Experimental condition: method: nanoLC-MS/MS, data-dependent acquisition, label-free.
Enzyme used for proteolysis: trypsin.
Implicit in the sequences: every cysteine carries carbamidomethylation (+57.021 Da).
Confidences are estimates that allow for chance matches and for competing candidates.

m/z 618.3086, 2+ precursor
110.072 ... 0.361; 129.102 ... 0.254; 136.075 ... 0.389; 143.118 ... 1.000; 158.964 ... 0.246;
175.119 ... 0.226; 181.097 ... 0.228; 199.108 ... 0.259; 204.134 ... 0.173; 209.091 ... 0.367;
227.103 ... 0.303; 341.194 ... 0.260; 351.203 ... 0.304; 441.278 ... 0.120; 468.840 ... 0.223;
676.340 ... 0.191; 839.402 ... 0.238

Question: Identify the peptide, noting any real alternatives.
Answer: EPGIYSTFHGK
Posterior probability: 99%

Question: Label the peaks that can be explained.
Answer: 204.134 (y2) | 341.194 (y3) | 676.340 (y6) | 839.402 (y7) | 227.103 (b2) | 129.102 (y1-H2O) | 209.091 (b2-H2O) | 199.108 (a2) | 110.072 (imm. H) | 136.075 (imm. Y)

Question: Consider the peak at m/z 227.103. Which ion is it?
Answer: At m/z 227.103 the ion is b2, which denotes the first 2 residues (EP), charge 1+.

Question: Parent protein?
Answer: Lipocalin 13 (Obp2a, A6JTA2), residues 91 to 101.